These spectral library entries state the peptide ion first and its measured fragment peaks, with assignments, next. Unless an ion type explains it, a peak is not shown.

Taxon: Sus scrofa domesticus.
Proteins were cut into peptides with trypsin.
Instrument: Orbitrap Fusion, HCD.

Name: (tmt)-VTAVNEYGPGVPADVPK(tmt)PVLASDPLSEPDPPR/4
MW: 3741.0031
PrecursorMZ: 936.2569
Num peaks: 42
136.075 17 imm(Y)
155.081 19 internal-GP
173.092 6 internal-TA
175.118 15 y1
212.102 15 internal-GPG
226.082 2 internal-NE-18
230.170 12 cleaved tag
244.092 3 internal-NE
254.149 3 internal-PGV
284.123 16 internal-PAD
329.238 7 b1
351.213 5 y3-18
352.197 3 y3-17
369.224 100 y3
383.192 5 internal-VPAD
422.242 10 internal-PGVPA
430.285 4 b2
455.317 5 internal-PK(tmt)
501.322 13 b3
554.385 2 internal-VPK(tmt)
572.395 2 a4
581.304 5 y5
600.391 23 b4
651.434 3 internal-VPK(tmt)P
714.434 17 b5
764.518 2 internal-PK(tmt)PVL
797.377 2 y7
815.480 6 a6
837.503 11 internal-PADVPK(tmt)
842.459 2 y22(3+)
843.476 42 b6
978.546 4 a7
989.519 3 b7-17
1006.538 23 b7
1007.523 28 y9
1022.566 14 y17(2+)
1045.549 4 b8-18
1063.560 31 b8
1072.099 7 y18(2+)
1213.658 18 y21(2+)
1217.632 6 b10
1316.703 2 b11
Match confidence: high, 99%